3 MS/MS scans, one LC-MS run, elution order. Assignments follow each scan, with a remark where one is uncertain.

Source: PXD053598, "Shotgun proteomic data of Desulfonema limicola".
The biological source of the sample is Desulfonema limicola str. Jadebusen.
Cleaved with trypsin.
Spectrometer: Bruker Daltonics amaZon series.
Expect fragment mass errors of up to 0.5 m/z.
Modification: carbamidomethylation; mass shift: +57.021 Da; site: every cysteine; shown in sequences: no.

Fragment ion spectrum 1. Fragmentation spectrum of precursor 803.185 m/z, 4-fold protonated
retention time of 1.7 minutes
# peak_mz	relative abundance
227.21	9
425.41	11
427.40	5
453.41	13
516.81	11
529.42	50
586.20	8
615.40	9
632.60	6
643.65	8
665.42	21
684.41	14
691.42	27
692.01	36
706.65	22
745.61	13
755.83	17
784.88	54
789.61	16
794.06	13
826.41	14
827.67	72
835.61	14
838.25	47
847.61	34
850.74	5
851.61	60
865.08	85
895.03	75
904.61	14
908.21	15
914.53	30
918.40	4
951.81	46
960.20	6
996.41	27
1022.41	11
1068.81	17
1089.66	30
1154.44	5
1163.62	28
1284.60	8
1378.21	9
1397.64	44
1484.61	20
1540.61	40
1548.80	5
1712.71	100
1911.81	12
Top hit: QHALSIANALSGYASALEAPIIVYLDVRPR with an M+1 precursor
Certainty: about even, 55%
Runners-up: QHALSIAN(deam)ALSGYASALEAPIIVYLDVRPR (less likely, 10%)
The extra dalton could be deamidation or an isotope peak.
Peak annotations under the best match:
827.67: y14++
1397.64: b14
1540.61: y13 or y29++
1089.66: b11-NH3
1163.62: b12
706.65: y12++
1484.61: b15
826.41: b17-NH3++ or b17-H2O++
1284.60: b25++
918.40: y7

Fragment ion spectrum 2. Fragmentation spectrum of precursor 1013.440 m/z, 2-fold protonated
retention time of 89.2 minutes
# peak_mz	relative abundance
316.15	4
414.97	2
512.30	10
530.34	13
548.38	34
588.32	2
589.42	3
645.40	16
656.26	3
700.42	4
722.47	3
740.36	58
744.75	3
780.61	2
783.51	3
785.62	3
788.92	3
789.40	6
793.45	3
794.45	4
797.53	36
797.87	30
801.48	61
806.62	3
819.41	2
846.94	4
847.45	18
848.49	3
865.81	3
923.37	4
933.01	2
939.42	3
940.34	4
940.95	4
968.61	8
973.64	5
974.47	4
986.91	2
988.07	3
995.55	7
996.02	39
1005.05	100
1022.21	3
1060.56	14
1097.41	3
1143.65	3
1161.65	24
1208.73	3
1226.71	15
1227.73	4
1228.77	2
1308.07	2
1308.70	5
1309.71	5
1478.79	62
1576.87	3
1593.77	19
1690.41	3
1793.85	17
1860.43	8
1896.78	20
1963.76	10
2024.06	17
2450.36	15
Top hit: MTTVN(deam)GLFTSGDGVGCSGHK
Certainty: almost certain, 99%
Runners-up: none
Peak annotations:
1478.79: y15
801.48: y8
797.53: y16++
548.38: b5
1161.65: y12
1593.77: y16
1793.85: y18
645.40: y6
1060.56: y11
530.34: b5-H2O
1308.70: y13
1309.71: y13 isotope
973.64: y10
700.42: b7-H2O
846.94: y17++
316.15: b3-H2O
1208.73: b12-NH3
1576.87: y16-NH3
783.51: y8-H2O
1143.65: y12-H2O

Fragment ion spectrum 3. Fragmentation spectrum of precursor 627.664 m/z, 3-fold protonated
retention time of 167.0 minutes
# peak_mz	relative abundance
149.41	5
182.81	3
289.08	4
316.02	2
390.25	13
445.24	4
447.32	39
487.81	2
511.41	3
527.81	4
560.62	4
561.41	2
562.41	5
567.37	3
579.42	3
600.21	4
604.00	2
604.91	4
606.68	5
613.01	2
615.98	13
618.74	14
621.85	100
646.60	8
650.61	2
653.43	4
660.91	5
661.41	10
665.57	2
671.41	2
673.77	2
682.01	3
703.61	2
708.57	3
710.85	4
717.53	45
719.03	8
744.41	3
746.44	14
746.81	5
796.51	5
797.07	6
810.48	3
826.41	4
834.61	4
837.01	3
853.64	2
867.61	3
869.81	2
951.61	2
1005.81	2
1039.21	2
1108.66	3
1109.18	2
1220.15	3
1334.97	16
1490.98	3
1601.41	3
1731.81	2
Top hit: TSHAAVEPLVMALLGTNR with an M+1 precursor
Certainty: almost certain, 99%
Runners-up: none
Peak annotations:
717.53: b14++
447.32: y4
390.25: y3
796.51: b16++
660.91: b13++
289.08: y2
744.41: y7
708.57: b14-H2O++
1490.98: b15
567.37: b6
853.64: b17++